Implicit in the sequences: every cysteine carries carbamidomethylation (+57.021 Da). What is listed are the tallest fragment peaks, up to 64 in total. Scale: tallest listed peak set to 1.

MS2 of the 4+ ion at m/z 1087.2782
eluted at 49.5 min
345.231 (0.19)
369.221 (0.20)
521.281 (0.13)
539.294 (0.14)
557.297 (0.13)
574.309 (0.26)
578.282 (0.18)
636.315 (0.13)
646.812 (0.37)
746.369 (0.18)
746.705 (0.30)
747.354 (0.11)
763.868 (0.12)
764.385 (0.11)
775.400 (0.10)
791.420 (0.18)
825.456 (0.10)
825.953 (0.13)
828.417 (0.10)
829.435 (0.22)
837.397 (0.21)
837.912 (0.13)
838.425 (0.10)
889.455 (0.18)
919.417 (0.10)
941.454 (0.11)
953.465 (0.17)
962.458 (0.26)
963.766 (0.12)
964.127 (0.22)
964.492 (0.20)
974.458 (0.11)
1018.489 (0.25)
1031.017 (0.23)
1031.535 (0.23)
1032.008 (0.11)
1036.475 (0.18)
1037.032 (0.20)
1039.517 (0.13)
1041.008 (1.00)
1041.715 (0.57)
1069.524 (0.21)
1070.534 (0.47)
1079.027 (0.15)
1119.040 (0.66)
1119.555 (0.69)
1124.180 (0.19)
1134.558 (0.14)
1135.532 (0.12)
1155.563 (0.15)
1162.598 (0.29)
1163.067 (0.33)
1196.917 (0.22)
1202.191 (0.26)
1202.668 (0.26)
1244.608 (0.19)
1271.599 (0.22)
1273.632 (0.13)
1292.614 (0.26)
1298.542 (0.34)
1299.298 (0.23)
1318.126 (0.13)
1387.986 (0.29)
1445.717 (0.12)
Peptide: SVPGITSTPHPMDHPSAFYSPPHNGLLTDHHESLDNDVAR
Match probability: 0.60
Lower-ranked matches: another sequence or form (0.40)
Assigned peaks:
| m/z | ion |
|---|---|
| 345.231 | y3 |
| 574.309 | y5 |
| 578.282 | y10^2 |
| 646.812 | y11^2 |
| 746.369 | y20^3 |
| 746.705 | y20^3 M+1 |
| 889.455 | y8 |
| 953.465 | y17^2 |
| 1018.489 | y9 |
| 1070.534 | y19^2 |
| 1119.040 | y20^2 |
| 1155.563 | y10 |
| 1292.614 | y11 |

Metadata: organism=Homo sapiens. Cleaved with trypsin. Setup: Q Exactive, HCD.